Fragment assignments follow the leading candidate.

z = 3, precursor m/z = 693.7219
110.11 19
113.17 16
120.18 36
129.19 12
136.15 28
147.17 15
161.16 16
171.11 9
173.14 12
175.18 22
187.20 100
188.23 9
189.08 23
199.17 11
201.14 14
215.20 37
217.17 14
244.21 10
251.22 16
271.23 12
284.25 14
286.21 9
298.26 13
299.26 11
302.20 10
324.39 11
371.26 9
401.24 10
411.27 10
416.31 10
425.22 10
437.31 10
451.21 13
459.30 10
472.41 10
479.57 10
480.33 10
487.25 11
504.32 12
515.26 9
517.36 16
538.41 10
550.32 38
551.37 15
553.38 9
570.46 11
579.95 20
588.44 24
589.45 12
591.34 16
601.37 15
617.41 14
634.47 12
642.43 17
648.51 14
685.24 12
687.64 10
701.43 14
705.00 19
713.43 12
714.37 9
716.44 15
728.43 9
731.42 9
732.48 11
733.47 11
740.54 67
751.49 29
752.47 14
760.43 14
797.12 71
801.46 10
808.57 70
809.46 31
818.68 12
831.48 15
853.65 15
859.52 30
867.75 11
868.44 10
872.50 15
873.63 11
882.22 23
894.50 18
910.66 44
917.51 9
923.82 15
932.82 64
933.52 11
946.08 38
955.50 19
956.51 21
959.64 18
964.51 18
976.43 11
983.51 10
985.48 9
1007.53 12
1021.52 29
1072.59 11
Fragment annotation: 147.17 (y1); 284.25 (y2); 371.26 (y3); 570.46 (y11^2); 648.51 (y12^2); 705.00 (y13^2); 740.54 (y14^2); 797.12 (y15^2); 853.65 (y16^2); 882.22 (y17^2); 910.66 (y18^2); 946.08 (y19^2); 189.08 (b2); 487.25 (b6); 617.41 (b13^2); 161.16 (a2); 110.11 (imm(H)); 120.18 (imm(F))
Leading candidate: GMAGGLIAIRPPVGSAFLSHK
Assignment confidence: 99%
PTMs: none
Molecular formula: C94H155N27O24S
Calculated monoisotopic mass: 2078.1459 Da
Explained intensity: 25%
Backbone bonds with an ion: 13 of 20
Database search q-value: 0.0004
Observed mass: 2078.144 Da

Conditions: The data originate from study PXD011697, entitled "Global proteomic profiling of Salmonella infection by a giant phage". Conditions of this sample: organism: Salmonella enterica serovar Typhimurium; material: cells; medium: M9CA medium with glucose. Proteolysis was carried out with trypsin. Analysis was carried out on Orbitrap Fusion Lumos. MS2 resolution: low (0.5 m/z tolerance).